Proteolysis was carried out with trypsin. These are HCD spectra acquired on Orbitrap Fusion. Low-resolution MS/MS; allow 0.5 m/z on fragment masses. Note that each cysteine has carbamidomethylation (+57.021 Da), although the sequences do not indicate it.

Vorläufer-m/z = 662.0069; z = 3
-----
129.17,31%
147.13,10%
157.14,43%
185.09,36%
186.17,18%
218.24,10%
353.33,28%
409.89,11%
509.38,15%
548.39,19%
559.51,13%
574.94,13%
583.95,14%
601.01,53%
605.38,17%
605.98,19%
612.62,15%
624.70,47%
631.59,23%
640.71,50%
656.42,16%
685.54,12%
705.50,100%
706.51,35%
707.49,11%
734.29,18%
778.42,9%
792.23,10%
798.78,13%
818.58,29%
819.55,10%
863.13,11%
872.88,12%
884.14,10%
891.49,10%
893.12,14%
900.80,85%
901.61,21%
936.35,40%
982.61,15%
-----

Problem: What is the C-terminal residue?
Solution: Lysine [K].

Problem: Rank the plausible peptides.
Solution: LAGFEKDGYGKLPVCMAK
ID confidence: 0.99

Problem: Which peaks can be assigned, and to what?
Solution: y(1)-H2O (129.17), y(1) (147.13), a(2) (157.14), y(2) (218.24), y(6)++ (353.33), b(8)++ or y(7)++ (409.89), y(4) (509.38), b(11)-H2O++ or y(10)-H2O++ (574.94), y(10)++ or b(11)++ (583.95), y(16)+++ (601.01), y(11)++ (612.62), y(17)+++ (624.70), b(12)-H2O++ (631.59), b(12)++ (640.71), parent-H2O+++ (656.42), y(6) (705.50), y(6) 13C (706.51), y(13)++ (734.29), y(14)++ (798.78), y(7) or b(8) (818.58), y(15)-H2O++ (863.13), b(16)++ (884.14), y(16)++ (900.80), y(17)++ (936.35)

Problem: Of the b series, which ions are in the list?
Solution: b12 and b16.

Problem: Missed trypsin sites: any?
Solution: 2, located after K6 and K11.